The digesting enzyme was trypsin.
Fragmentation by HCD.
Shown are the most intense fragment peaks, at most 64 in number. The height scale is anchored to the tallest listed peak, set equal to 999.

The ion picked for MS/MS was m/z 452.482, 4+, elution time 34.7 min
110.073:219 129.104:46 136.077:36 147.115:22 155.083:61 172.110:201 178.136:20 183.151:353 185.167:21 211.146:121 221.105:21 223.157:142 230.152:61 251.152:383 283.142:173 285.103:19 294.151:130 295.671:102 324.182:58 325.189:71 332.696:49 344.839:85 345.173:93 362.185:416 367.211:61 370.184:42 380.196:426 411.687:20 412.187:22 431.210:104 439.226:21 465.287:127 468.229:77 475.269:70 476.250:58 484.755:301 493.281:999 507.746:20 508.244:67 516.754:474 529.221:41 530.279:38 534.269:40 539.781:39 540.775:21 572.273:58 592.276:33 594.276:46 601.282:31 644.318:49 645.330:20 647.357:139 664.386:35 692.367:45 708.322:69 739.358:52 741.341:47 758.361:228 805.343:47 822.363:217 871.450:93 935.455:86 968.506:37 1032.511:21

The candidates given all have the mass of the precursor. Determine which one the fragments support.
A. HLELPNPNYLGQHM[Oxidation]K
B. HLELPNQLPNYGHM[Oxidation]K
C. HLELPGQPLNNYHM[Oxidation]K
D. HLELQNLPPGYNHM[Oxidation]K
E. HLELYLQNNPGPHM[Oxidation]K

Answer C: HLELPGQPLNNYHM[Oxidation]K.

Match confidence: high, 99%
Assignments: 110.073 immonium H; 129.104 y1-H2O; 136.077 immonium Y; 147.115 y1; 155.083 int. PG; 183.151 int. LP-CO; 211.146 int. LP; 223.157 a2; 230.152 y2-CH4SO; 251.152 b2; 283.142 int. PGQ; 285.103 int. HM[Oxidation]; 294.151 y2; 295.671 b5++; 324.182 b6++; 325.189 int. PLN; 344.839 y8+++; 345.173 y8+++ M+1; 362.185 b3-H2O; 367.211 y3-CH4SO; 380.196 b3; 411.687 y6++; 412.187 y6++ M+1; 431.210 y3; 465.287 a4; 468.229 y7++; 475.269 b4-H2O; 484.755 y8-CH4SO++; 493.281 b4; 508.244 y8-NH3++; 516.754 y8++; 529.221 int. NNYH; 530.279 y4-CH4SO; 572.273 y9-NH3++; 594.276 y4; 644.318 y5-CH4SO; 647.357 b6; 708.322 y5; 739.358 int. PLNNYH; 758.361 y6-CH4SO; 805.343 y6-NH3; 822.363 y6; 871.450 y7-CH4SO; 935.455 y7; 968.506 y8-CH4SO; 1032.511 y8